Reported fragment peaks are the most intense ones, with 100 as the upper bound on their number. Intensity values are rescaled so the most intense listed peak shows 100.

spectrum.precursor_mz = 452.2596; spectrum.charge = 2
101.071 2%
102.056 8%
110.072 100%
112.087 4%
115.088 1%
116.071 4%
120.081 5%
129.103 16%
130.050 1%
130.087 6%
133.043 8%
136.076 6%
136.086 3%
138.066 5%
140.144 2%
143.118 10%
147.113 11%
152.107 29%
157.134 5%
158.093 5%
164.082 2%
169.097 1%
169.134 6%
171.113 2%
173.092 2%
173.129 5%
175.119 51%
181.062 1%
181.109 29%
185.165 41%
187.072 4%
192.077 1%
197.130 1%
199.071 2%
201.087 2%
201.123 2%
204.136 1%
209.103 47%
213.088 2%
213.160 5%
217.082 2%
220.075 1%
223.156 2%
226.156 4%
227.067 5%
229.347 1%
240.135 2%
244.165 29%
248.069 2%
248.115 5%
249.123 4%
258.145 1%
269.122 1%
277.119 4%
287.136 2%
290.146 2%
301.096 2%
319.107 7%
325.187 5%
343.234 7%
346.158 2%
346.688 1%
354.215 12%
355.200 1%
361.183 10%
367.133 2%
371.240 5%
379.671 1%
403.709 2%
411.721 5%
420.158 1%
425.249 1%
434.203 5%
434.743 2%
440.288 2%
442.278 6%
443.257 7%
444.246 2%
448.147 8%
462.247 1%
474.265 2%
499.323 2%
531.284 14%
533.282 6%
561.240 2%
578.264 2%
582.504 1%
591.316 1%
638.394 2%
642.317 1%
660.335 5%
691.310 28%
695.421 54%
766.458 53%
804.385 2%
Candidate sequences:
1. HAGK[+68.0262]APVR - secure
Mods: crotonylation on K4; Chemical formula: C40H66N14O10; Calculated mass: 902.5086 Da; Mass error: -4.4 ppm; Share of listed intensity explained: 51%; Backbone bonds with an ion: 6 of 7; Measured neutral mass: 902.505 Da; Order not shown by the fragments: P6-V7
Ion assignments:
- imm(H), 110.072
- y6, 695.421
- y7, 766.458
- y1, 175.119
- b2, 209.103
- a2, 181.109
- y3-17, 354.215
- parent-18^2, 443.257
- y4, 442.278
- int. PV-28, 169.134
- b5, 533.282
- y3, 371.240
- y1-17, 158.093
- int. AGK[+68.0262], 325.187
- b3-18, 248.115
- imm(R-17), 112.087
- y5, 638.394
- int. AP, 169.097
- y4-17, 425.249
- b4, 462.247
- int. PV, 197.130

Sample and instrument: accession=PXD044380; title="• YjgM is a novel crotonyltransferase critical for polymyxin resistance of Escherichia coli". The specimen is from Escherichia coli. Proteolytic enzyme: trypsin. The mass spectrometer used was Q Exactive, with HCD as the fragmentation method.